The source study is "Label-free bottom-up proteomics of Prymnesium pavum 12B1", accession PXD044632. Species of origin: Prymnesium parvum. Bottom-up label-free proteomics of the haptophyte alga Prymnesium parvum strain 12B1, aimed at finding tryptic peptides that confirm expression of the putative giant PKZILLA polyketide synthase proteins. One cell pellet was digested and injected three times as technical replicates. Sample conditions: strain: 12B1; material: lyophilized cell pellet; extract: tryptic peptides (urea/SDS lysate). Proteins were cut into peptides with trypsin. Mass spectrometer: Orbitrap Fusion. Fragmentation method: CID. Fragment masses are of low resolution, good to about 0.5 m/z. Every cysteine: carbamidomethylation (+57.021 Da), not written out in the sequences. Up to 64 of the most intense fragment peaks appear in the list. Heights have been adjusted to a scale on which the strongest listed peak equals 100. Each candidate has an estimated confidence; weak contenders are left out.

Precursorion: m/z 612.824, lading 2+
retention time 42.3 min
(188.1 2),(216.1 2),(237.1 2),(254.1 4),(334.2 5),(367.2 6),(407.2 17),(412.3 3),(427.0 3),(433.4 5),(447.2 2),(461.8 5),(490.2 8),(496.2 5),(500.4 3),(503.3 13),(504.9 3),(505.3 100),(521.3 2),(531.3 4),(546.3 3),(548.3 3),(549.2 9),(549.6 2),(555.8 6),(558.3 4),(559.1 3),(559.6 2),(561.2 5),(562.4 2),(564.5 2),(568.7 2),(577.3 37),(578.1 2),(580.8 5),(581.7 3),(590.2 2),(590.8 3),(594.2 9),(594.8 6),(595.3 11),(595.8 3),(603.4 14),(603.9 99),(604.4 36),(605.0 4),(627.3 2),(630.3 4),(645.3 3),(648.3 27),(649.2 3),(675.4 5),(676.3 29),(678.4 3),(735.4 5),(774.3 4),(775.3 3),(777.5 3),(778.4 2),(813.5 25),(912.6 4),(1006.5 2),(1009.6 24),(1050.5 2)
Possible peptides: {"NTPVHVSPAFR": "near certain"}
Calculated mass: 1223.6411 Da | Explained intensity: 66% | Backbone bonds with an ion: 7 of 10 | Species: Prymnesium parvum
Ion assignments:
ion	m/z
a2	188.1
b2	216.1
y7^2	407.2
b4	412.3
y4	490.2
y9^2	505.3
a5	521.3
b5-H2O	531.3
b5	549.2
y10^2	555.8
y5	577.3
y5 isotope	578.1
precursor-H2O^2	603.9
b6-H2O	630.3
b6	648.3
b6 isotope	649.2
y6	676.3
b7	735.4
y7	813.5
y9	1009.6
b10	1050.5